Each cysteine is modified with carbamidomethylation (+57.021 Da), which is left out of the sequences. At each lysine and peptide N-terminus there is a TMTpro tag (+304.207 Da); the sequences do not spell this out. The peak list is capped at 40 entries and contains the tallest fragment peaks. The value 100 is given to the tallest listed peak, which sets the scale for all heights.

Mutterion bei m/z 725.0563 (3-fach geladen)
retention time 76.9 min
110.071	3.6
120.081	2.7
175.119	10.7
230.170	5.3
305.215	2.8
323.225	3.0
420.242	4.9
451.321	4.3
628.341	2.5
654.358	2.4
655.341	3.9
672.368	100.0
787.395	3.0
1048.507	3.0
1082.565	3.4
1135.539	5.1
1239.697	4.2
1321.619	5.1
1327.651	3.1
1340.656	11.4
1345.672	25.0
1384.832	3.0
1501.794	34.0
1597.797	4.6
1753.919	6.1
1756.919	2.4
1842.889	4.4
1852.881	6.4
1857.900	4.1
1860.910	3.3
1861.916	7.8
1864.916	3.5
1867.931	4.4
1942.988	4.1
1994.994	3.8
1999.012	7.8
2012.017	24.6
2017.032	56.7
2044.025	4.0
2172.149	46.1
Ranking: {"DKWSNFDPTGLER": 0.99}
Molecular formula: C85[13C]14H151N21[15N]4O29
Calculated monoisotopic mass: 2172.1461 Da
Mass error: +0.5 ppm
Explained intensity: 43%
Bonds covered: 9 of 12
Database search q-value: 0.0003
Taxon: Rattus norvegicus
Stretches of unproven order: P8-G10, L11-E12
Fragment annotation:
mz,ion
175.12,y1
672.37,y6
787.40,y7
1048.51,y9
1135.54,y10
1321.62,y11
1753.92,y12
420.24,b1
1239.70,b5
1501.79,b7
1756.92,b10
654.36,y6-H2O
655.34,y6-NH3
120.08,imm. F
305.22,tag ion

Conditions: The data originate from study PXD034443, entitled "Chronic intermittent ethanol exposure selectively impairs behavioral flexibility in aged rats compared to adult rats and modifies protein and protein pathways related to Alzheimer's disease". The analysed material came from Rattus norvegicus. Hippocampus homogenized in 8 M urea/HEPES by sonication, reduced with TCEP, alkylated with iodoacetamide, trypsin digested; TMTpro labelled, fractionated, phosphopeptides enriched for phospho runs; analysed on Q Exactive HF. Conditions of this sample: material: hippocampus; time: young adult (8 weeks old at start); tmt mix: ethanol gavage and water gavage rats; fraction: 4. The proteins underwent trypsin digestion. Recorded on Q Exactive HF.